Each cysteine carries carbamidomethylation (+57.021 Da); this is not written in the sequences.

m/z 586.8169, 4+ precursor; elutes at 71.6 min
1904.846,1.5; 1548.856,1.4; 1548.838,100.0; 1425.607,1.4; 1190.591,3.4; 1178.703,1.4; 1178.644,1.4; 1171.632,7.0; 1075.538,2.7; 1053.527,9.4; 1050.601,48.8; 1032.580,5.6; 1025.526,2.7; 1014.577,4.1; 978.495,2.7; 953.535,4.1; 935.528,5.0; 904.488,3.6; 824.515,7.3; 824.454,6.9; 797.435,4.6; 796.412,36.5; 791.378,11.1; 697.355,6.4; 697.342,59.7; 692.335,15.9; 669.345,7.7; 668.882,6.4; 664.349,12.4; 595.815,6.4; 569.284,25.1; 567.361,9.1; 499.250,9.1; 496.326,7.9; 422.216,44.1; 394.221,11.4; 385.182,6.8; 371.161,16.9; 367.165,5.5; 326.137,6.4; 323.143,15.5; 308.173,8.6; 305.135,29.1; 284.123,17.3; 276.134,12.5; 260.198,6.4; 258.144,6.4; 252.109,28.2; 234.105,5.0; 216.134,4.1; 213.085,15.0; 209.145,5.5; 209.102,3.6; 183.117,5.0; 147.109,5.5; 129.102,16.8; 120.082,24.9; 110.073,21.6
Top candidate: HNAVFQVPDASKPEGTVAHVLK - high
Calculated monoisotopic mass: 2343.2335 Da | Matched intensity: 78% | Bonds covered: 14 of 21 | Observed mass: 2343.238 Da
Ion assignments: {"110.073": "imm H", "120.082": "imm F", "129.102": "y1-H2O", "209.102": "int. AH", "216.134": "int. SK", "252.109": "b2", "258.144": "int. GTV", "260.198": "y2", "276.134": "int. FQ", "284.123": "int. PDA", "305.135": "b3-H2O", "308.173": "int. VAH", "323.143": "b3", "394.221": "a4", "422.216": "b4", "496.326": "y4", "499.250": "int. PDASK", "567.361": "y5", "569.284": "b5", "668.882": "y13²⁺", "669.345": "a6", "697.342": "b6", "796.412": "b7", "824.454": "y16²⁺", "824.515": "y8", "935.528": "y9-H2O", "953.535": "y9", "1032.580": "y10-H2O", "1050.601": "y10", "1178.703": "y11", "1548.838": "y15"}

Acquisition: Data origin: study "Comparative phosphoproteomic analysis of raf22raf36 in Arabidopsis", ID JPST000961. The biological material was derived from Arabidopsis thaliana. Digested with trypsin. Instrument for these spectra: TripleTOF 5600.